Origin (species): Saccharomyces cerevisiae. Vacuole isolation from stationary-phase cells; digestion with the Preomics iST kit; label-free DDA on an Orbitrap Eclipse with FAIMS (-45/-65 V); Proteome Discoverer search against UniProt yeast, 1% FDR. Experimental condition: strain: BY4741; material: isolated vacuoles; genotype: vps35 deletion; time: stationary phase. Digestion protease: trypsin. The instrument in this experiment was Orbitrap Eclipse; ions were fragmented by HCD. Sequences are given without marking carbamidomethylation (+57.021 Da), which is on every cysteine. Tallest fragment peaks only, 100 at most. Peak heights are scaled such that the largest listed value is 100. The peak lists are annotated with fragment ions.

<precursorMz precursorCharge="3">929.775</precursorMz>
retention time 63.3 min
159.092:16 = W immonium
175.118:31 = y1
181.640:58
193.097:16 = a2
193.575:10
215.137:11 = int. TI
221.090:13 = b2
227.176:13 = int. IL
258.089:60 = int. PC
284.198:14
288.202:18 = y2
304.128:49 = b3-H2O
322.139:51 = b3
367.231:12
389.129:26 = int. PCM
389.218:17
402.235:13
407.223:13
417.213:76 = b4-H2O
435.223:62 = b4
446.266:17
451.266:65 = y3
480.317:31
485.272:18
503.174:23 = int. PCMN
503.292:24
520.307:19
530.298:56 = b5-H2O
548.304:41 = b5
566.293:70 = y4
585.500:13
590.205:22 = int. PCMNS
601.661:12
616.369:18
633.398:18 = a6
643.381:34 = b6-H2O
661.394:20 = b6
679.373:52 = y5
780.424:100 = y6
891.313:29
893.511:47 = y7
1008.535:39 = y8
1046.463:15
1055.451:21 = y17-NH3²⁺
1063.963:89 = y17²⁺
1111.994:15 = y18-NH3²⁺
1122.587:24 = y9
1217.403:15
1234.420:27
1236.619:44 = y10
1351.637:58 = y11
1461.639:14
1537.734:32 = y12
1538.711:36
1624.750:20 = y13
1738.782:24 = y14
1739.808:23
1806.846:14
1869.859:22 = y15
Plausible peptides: {"GYTILLPCMNSWDNNDLTIDYLR": 0.99}
Molecular formula: C123H187N31O39S2; Calculated monoisotopic mass: 2786.3044 Da; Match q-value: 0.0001; Protein match: FAS1 domain-containing protein YLR001C (YLR001C, Q07895); Taxon: Saccharomyces cerevisiae